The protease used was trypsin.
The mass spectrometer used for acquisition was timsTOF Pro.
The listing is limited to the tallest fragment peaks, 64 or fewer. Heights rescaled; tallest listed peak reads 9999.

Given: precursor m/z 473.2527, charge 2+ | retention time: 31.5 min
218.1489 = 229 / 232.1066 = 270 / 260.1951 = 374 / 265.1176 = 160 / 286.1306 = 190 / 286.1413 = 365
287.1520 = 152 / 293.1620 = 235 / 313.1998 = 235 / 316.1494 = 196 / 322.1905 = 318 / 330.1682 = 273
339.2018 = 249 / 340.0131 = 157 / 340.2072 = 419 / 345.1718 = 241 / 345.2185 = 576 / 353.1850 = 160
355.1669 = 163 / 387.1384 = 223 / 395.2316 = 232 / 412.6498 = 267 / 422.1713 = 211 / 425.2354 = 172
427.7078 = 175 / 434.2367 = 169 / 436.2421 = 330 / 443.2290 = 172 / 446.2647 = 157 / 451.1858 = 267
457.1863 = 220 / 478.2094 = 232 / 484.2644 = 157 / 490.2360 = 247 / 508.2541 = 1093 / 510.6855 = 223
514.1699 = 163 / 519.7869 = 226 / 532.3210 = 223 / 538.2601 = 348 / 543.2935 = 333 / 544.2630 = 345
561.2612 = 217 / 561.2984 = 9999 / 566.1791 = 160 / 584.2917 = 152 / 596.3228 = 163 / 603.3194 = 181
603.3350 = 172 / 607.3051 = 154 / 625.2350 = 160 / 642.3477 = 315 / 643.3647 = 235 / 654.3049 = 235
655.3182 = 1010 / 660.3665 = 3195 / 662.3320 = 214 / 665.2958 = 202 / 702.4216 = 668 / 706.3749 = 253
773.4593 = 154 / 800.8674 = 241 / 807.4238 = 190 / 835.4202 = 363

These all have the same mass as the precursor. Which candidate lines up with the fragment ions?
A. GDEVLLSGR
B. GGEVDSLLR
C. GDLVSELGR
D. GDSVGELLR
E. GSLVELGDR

Option C: GDLVSELGR.

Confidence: fairly high
Peak labels: y5 561.2984 | y6 660.3665 | y3 345.2185 | b3 286.1413 | y5-NH3 544.2630 | y5-H2O 543.2935 | y6-H2O 642.3477 | internal SEL 330.1682 | internal VSE 316.1494 | y7 773.4593